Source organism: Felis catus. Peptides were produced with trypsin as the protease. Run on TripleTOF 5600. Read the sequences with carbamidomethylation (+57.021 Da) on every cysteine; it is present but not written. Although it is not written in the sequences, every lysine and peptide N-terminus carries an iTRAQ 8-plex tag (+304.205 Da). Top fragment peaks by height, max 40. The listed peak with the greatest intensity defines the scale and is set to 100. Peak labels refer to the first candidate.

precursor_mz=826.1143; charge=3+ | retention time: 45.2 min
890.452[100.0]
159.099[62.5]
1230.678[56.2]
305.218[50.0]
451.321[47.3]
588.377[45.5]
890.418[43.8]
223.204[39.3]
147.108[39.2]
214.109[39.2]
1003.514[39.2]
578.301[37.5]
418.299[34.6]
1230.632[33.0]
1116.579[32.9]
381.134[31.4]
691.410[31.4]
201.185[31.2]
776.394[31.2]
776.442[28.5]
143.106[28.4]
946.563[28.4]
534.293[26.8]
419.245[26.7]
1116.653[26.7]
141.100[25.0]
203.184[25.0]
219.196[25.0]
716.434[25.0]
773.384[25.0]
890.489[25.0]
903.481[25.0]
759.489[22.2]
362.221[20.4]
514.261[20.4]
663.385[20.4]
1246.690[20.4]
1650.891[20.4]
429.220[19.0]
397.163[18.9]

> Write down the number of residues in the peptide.
Residues: 15.

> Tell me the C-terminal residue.
Lysine, i.e. K.

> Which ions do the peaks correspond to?
451.321 y1+, 588.377 y2+, 716.434 y3+, 776.394 b4+, 890.452 b5+, 946.563 y5+, 1230.678 b8+, 1246.690 y7+

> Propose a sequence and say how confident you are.
NDIENILNWNVMQHK
Confidence: 99%

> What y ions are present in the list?
y1, y2, y3, y5 and y7.

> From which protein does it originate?
Iron-responsive element-binding protein 1 (ACO1, A0ABI7X6T6), residues 58 to 72.